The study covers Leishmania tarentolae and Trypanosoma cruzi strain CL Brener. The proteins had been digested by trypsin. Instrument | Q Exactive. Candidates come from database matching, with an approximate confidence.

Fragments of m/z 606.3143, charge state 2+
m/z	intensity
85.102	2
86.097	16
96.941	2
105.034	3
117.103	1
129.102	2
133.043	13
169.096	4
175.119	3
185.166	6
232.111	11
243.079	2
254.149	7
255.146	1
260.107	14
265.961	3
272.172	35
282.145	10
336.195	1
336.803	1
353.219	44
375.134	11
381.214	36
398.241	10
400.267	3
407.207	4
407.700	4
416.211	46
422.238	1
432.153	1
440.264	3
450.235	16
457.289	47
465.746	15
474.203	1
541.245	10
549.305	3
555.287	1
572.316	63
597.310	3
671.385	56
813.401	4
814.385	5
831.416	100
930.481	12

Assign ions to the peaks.
y7	831.416
y5	572.316
y6	671.385
y4	457.289
y7^2+	416.211
a4	353.219
b4	381.214
y2	272.172
L/I immonium	86.097
y8^2+	465.746
internal VC[+57.0215]	260.107
C(cam) immonium	133.043
y8	930.481
internal C[+57.0215]VD	375.134
internal VC[+57.0215]-28	232.111
b3	282.145
b5	541.245
a3	254.149
y7-17	814.385
y7-18^2+	407.207
y7-17^2+	407.700
y7-18	813.401
y1	175.119
precursor-18^2+	597.310
y4-17	440.264
y3	400.267
y2-17	255.146
y6^2+	336.195
y5-17	555.287
internal C[+57.0215]VDG	432.153
internal VC[+57.0215]VD	474.203

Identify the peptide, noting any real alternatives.
[-17.0265]-QGLVC[+57.0215]VDGKPR
Estimated confidence: almost certain, 99%

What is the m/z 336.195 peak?
The peak at m/z 336.195 is the ion y6^2+, which here means the last 6 residues (VDGKPR), charge 2+.